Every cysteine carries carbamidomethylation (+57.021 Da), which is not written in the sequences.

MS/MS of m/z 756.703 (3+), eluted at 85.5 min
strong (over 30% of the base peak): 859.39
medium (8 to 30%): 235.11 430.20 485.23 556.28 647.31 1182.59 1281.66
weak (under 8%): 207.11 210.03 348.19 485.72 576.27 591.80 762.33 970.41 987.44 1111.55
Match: YALVQEHQAAAVQPDAENTGR
Match probability: 90%
PTMs: none
Elemental formula: C96H150N30O34
Theoretical neutral mass: 2267.0931 Da
Explained intensity: 96%
Bond coverage: 9 of 20
From protein: Chemotaxis protein CheW (PP_1491, Q88MS7)
Organism: Pseudomonas putida
Observed mass: 2267.087 Da
Fragment annotation:
  576.27 y5
  647.31 y6
  762.33 y7
  859.39 y8
  430.20 y8++
  987.44 y9
  235.11 b2
  348.19 b3
  1111.55 b10
  556.28 b10++
  1182.59 b11
  591.80 b11++
  1281.66 b12
  970.41 y9-NH3
  485.23 y9-H2O++
  207.11 a2

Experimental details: The biological source of the sample is Pseudomonas putida KT2440. Digestion protease: trypsin. Instrument used: LTQ Orbitrap XL.